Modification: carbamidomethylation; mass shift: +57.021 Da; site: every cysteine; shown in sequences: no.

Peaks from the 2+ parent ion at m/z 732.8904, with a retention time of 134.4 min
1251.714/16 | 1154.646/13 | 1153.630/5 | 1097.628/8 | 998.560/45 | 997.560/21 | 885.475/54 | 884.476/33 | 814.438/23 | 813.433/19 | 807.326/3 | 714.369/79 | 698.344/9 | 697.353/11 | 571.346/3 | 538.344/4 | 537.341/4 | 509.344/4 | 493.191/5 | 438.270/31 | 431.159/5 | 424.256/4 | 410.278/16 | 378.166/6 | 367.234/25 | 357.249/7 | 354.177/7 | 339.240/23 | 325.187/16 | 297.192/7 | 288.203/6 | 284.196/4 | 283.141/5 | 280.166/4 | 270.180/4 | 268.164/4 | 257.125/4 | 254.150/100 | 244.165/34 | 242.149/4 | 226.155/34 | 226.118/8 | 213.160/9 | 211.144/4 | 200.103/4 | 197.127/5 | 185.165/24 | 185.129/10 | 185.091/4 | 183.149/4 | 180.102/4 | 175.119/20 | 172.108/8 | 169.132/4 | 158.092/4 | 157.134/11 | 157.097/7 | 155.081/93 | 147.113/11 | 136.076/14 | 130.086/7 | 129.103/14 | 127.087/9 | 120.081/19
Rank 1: LAQGFDYVDVLPK
Confidence in the match: 90%
Molecular formula: C69H105N15O20; Calculated mass: 1463.7660 Da; Precursor mass error: +0.1 ppm; Backbone bonds with an ion: 5 of 12; Source protein: Lipopolysaccharide heptosyltransferase 1 (waaC, B4F130); Residues: 230-242; Protein's organism: Proteus mirabilis; Observed mass: 1463.766 Da
Fragment ions:
Imm-F 120.081
y1-H2O 129.103
y1-NH3 130.086
Imm-Y 136.076
y1 147.113
a2 157.134
b2 185.129
y2-H2O 226.155
y2 244.165
y3-H2O 339.240
y3 357.249
y5 571.346
Likely interfering peptide: VLPGVIAVPQGAWR, 2+, precursor 731.93. Ions: y1 175.119, b2 213.160, b4 367.234, y6 714.369, y7 813.433, y8 884.476, y9 997.560

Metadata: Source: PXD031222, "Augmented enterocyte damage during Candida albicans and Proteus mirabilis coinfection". The study covers Candida albicans and Proteus mirabilis HI4320. Recorded for this sample: strain: HI4320; medium: KBM cell culture medium; treatment: none (unconditioned medium); time: 5 h. Digestion protease: trypsin. The measurements were made on Q Exactive HF.